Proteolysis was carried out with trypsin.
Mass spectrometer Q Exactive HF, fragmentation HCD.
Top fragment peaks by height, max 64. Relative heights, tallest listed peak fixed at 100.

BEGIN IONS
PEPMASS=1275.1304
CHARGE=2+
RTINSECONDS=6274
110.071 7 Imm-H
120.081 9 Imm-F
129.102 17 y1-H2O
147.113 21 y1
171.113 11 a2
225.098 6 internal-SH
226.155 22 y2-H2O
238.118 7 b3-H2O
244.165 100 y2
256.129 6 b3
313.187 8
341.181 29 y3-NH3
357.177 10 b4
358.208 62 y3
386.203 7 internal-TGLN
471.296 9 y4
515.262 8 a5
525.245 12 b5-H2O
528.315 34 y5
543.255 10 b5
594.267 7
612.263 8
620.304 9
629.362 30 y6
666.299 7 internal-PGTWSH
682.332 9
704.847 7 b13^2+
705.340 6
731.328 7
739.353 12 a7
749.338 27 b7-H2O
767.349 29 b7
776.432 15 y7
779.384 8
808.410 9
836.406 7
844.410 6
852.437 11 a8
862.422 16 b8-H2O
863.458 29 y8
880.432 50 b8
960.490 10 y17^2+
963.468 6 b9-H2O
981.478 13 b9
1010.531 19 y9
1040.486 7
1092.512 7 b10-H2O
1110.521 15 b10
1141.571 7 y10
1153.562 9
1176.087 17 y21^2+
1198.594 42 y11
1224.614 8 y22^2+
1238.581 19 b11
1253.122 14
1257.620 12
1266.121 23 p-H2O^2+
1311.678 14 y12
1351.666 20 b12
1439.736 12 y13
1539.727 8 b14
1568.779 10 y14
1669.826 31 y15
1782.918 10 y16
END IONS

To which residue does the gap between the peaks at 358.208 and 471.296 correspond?
They sit 113.088 apart, and that matches leucine or isoleucine (L/I) (residue mass 113.084).

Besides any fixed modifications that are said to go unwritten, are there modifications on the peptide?
No, none to report.

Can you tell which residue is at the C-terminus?
That is lysine (K).

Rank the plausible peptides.
TPGTWSHITEQIGMFSFTGLNPK
Confidence in the match: very high